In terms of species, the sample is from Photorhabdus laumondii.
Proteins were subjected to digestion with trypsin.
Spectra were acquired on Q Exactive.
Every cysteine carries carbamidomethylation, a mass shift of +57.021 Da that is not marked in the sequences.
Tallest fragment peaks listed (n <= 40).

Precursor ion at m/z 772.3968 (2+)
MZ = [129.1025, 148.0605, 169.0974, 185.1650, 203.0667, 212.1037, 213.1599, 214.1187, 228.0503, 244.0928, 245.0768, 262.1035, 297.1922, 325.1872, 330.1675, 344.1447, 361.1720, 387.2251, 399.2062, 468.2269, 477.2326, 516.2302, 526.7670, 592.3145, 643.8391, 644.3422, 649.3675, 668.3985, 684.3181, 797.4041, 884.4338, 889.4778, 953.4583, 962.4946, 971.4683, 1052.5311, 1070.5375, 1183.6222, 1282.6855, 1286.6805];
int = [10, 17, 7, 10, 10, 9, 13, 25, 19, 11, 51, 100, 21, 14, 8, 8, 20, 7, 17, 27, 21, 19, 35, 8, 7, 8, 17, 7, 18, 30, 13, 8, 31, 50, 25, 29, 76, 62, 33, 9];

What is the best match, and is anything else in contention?
KEEEPALSSVLVNE (prob. 99%)

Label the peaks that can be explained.
y2 (262.1035), b10 (1070.5375), b11 (1183.6222), y2-NH3 (245.0768), b10-H2O^2 (526.7670), b12 (1282.6855), b9-H2O (953.4583), b7 (797.4041), b10-H2O (1052.5311), int VN (214.1187), b9 (971.4683), b9-H2O^2 (477.2326), y3 (361.1720), b4 (516.2302), b6 (684.3181), b7^2 (399.2062), y1 (148.0605), b8 (884.4338), int VL (213.1599), y2-H2O (244.0928), int VL-CO (185.1650), y3-NH3 (344.1447), b11^2 (592.3145), int LSSV (387.2251), int PA (169.0974)

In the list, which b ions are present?
b4, b6, b7, b8, b9, b10, b11 and b12.

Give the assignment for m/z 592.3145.
Ion b11^2 is the peak at m/z 592.3145: the first 11 residues (KEEEPALSSVL), charge 2+.